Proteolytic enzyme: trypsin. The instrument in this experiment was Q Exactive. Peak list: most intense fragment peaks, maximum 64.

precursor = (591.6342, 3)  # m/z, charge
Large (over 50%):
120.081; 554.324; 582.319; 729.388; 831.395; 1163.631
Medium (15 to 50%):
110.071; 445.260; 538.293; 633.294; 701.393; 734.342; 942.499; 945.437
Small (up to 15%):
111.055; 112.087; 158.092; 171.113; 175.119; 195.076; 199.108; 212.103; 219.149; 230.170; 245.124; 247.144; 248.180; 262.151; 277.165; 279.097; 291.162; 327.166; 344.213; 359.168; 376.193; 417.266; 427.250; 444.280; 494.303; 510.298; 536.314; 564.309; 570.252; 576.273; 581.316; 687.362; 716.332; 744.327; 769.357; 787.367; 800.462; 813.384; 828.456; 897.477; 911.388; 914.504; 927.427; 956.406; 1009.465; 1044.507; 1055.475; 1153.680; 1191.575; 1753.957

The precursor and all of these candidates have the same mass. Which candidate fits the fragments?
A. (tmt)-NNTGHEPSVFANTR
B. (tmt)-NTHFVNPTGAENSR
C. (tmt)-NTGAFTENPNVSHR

Candidate B: (tmt)-NTHFVNPTGAENSR. Matched b and y fragment ions: 2 for A, 16 for B and 3 for C.

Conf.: confident, 99%
Explained peaks: 175.119: y1, 262.151: y2, 376.193: y3, 576.273: y5, 633.294: y6, 734.342: y7, 831.395: y8, 945.437: y9, 1044.507: y10, 1191.575: y11, 344.213: b1, 445.260: b2, 582.319: b3, 729.388: b4, 828.456: b5, 942.499: b6, 158.092: y1-NH3, 245.124: y2-NH3, 359.168: y3-NH3, 716.332: y7-H2O, 813.384: y8-H2O, 927.427: y9-H2O, 427.250: b2-H2O, 564.309: b3-H2O, 417.266: a2, 554.324: a3, 701.393: a4, 800.462: a5, 914.504: a6, 171.113: int(PT-CO), 199.108: int(PT), 212.103: int(NP), 219.149: int(FV-CO), 247.144: int(FV), 327.166: int(PTGA), 570.252: int(PTGAEN), 110.071: immonium H, 112.087: immonium R-NH3, 120.081: immonium F, 230.170: intact tag